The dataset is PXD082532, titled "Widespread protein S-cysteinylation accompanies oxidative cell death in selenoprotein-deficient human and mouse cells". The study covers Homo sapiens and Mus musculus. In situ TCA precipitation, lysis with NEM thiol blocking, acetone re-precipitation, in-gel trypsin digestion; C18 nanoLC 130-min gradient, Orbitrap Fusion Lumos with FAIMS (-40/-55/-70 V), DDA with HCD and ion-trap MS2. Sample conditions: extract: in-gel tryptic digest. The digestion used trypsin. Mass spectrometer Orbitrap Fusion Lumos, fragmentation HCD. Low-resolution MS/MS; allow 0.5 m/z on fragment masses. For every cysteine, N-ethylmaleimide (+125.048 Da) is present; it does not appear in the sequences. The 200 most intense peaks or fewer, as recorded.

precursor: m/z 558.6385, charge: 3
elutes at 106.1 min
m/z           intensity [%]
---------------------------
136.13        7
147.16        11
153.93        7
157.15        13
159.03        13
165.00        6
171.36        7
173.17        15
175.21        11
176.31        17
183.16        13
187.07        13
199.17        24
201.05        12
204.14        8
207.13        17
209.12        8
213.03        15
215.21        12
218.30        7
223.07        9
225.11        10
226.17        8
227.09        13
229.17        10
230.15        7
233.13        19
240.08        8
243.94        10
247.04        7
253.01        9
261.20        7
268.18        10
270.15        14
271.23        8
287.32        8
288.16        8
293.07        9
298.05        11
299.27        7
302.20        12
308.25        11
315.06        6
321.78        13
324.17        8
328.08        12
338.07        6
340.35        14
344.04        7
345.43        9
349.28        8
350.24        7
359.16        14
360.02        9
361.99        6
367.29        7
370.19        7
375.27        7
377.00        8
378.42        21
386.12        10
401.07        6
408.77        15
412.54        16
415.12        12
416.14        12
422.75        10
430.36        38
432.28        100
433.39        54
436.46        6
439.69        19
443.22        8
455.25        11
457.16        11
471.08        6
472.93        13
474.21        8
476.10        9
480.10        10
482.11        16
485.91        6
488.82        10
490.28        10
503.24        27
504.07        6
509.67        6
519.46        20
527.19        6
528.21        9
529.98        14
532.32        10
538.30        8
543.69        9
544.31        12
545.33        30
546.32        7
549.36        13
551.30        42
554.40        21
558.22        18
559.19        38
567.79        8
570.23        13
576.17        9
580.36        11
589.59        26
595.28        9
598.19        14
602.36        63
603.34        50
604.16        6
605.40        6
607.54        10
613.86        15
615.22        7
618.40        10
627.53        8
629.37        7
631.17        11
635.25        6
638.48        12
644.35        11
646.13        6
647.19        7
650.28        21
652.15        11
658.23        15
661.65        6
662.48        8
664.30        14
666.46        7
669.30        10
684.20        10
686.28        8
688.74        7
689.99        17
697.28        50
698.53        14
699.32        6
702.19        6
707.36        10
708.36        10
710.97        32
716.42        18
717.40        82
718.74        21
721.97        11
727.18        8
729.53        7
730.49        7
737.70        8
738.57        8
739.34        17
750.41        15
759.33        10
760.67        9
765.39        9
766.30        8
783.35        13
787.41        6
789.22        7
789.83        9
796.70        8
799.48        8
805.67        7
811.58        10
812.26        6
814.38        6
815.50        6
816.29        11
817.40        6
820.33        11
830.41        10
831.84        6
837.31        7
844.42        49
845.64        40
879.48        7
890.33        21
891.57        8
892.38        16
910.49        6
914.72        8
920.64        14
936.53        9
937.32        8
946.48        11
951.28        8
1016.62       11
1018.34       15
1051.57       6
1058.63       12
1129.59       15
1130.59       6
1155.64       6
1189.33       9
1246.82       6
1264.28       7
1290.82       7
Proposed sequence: VAHLEFFLDGLGSLR - 0.99
Mods: none
Formula: C78H120N20O21
Calculated mass: 1672.8937 Da
Mass error: -0.0 ppm
Bonds covered: 9 of 14
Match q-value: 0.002
Protein: Beta-1,4 N-acetylgalactosaminyltransferase 1 (B4GALNT1, Q00973)
Location: 458-472
Taxon: Homo sapiens
Ion assignments: 157.15 (y1-H2O) | 175.21 (y1) | 270.15 (y2-H2O) | 308.25 (b3) | 359.16 (y7(2+)) | 375.27 (y3) | 422.75 (b7(2+)) | 432.28 (y4) | 532.32 (b5-H2O) | 545.33 (y5) | 546.32 (y5+i) | 602.36 (y6) | 697.28 (b6) | 717.40 (y7) | 750.41 (b14(2+)) | 830.41 (y8) | 844.42 (b7) | 1129.59 (b10) | 1130.59 (b10+i)